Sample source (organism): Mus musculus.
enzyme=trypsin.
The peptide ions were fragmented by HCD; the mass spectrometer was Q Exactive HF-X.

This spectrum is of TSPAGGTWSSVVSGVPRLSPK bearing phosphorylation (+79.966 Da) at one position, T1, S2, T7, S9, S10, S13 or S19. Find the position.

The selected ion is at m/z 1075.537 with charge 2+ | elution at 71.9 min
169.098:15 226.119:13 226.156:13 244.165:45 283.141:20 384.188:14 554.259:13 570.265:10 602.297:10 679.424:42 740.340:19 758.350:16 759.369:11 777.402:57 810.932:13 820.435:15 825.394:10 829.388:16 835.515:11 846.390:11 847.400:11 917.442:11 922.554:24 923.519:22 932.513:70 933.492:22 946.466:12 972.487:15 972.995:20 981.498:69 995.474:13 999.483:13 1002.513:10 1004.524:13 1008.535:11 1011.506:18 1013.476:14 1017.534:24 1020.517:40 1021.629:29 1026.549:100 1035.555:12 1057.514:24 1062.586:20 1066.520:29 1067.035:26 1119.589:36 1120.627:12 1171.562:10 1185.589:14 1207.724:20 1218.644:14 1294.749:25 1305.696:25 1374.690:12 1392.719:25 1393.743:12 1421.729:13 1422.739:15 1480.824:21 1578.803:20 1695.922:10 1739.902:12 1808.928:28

Looking at y6 at 777.402, y8 at 933.492 and b18 at 1739.902, the match is with S19, not with S13. S19 accounts for y6 at 777.402, y9 at 1020.517 and y10 at 1119.589, which S10 cannot do. It is S19, and not S9, that fits y6 at 777.402, y9 at 1020.517 and y10 at 1119.589. Answer: S19 (TSPAGGTWSSVVSGVPRLS[+79.9663]PK).

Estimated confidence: confident
Assignments: 169.098 -> int(PA); 226.119 -> int(PAG); 226.156 -> y2-H2O; 244.165 -> y2; 283.141 -> int(PAGG); 384.188 -> int(PAGGT); 554.259 -> b7-H2O; 570.265 -> int(PAGGTW); 679.424 -> y6-H3PO4; 740.340 -> b8-H2O; 758.350 -> b8; 777.402 -> y6; 835.515 -> y8-H3PO4; 922.554 -> y9-H3PO4; 932.513 -> y19-H3PO4²⁺; 933.492 -> y8; 972.487 -> y19-H2O²⁺; 972.995 -> y19-NH3²⁺; 981.498 -> y19²⁺; 1002.513 -> y9-H2O; 1013.476 -> b11-H2O; 1020.517 -> y9; 1021.629 -> y10-H3PO4; 1026.549 -> prec-H3PO4²⁺; 1066.520 -> prec-H2O²⁺; 1067.035 -> prec-NH3²⁺; 1119.589 -> y10; 1207.724 -> y12-H3PO4; 1218.644 -> y11; 1294.749 -> y13-H3PO4; 1305.696 -> y12; 1374.690 -> y13-H2O; 1392.719 -> y13; 1480.824 -> y14-H3PO4; 1578.803 -> y14; 1695.922 -> y17-H3PO4; 1739.902 -> b18; 1808.928 -> b19-H3PO4